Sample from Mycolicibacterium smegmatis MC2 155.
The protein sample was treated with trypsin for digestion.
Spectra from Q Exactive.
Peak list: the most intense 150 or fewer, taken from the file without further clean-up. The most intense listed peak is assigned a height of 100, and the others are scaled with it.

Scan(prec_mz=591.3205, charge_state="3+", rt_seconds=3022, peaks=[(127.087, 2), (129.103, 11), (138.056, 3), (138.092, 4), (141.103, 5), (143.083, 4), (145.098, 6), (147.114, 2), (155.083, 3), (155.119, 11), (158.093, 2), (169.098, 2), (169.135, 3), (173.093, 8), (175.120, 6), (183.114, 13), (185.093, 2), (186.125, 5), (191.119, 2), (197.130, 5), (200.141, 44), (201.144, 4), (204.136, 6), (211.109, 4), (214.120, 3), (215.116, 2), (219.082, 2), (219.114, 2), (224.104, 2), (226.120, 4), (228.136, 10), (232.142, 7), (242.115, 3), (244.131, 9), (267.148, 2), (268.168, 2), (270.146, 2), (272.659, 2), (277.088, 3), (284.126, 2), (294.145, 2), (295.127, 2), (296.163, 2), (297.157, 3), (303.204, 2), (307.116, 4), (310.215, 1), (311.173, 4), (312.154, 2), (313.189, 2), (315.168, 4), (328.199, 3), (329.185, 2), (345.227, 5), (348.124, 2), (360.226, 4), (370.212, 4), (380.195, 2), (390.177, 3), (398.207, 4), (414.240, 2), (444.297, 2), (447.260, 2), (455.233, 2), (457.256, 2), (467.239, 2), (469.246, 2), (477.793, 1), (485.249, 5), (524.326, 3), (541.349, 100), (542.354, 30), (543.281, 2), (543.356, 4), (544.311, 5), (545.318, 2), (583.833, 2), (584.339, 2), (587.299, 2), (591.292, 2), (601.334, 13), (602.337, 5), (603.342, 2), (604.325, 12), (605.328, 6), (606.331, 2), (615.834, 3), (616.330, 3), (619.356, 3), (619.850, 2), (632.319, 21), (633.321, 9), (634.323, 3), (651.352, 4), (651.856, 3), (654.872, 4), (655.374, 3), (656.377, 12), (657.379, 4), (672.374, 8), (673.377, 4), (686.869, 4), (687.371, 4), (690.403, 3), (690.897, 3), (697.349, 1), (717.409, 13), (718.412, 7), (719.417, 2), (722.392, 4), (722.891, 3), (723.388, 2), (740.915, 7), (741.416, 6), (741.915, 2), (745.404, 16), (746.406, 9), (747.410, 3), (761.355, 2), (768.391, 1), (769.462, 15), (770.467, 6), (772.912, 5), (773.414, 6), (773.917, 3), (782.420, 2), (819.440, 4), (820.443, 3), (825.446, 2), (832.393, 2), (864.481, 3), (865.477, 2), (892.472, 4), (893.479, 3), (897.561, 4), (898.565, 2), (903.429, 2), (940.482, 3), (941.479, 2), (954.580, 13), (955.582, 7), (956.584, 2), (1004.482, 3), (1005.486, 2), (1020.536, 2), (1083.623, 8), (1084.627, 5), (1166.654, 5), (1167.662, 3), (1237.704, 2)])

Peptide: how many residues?
A total of 17 residues.

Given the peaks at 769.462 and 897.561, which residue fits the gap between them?
gap=128.099; residue=lysine (K); residue mass=128.095

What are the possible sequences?
NLTAAAM[+15.9949]EGKLDPVIGR
Match probability: 99%

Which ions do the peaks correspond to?
- int(AA), 143.083
- int(TA-CO), 145.098
- int(TA-H2O), 155.083
- y1-NH3, 158.093
- int(PV-CO), 169.135
- int(TA), 173.093
- y1, 175.120
- int(GK), 186.125
- int(PV), 197.130
- a2, 200.141
- a2+i, 201.144
- b2-NH3, 211.109
- int(AAA), 214.120
- y2-NH3, 215.116
- int(AM[+15.9949]), 219.082
- int(TAA-H2O), 226.120
- b2, 228.136
- y2, 232.142
- int(TAA), 244.131
- int(M[+15.9949]E), 277.088
- int(EGK-H2O), 297.157
- int(PVI), 310.215
- b3-H2O, 311.173
- int(EGK), 315.168
- y3-NH3, 328.199
- b3, 329.185
- y3, 345.227
- int(AM[+15.9949]E), 348.124
- int(GKLD), 414.240
- y4, 444.297
- y9²⁺, 477.793
- y5-NH3, 524.326
- y5, 541.349
- y5+i, 542.354
- y5+2i, 543.356
- y11-CH4SO²⁺, 583.833
- y11-CH4SO²⁺+i, 584.339
- y11²⁺, 615.834
- y11²⁺+i, 616.330
- y12-CH4SO²⁺, 619.356
- y12²⁺, 651.352
- y12²⁺+i, 651.856
- y13-CH4SO²⁺, 654.872
- y13-CH4SO²⁺+i, 655.374
- y6, 656.377
- y6+i, 657.379
- y13²⁺, 686.869
- y13²⁺+i, 687.371
- y14²⁺, 722.392
- y14²⁺+i, 722.891
- y14²⁺+2i, 723.388
- y15-CH4SO²⁺, 740.915
- y15-CH4SO²⁺+i, 741.416
- y15-CH4SO²⁺+2i, 741.915
- y7, 769.462
- y7+i, 770.467
- y15²⁺, 772.912
- y15²⁺+i, 773.414
- y15²⁺+2i, 773.917
- y8, 897.561
- y8+i, 898.565
- y9, 954.580
- y9+i, 955.582
- y9+2i, 956.584
- y10, 1083.623
- y10+i, 1084.627
- y11-CH4SO, 1166.654
- y11-CH4SO+i, 1167.662
- y12-CH4SO, 1237.704

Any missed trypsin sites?
Total missed: 1 (after K10).

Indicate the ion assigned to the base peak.
That's y5 at m/z 541.349, in other words the last 5 residues (PVIGR), charge 1+.

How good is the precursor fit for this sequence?
Error +5.6 ppm vs. calculated m/z 591.3172.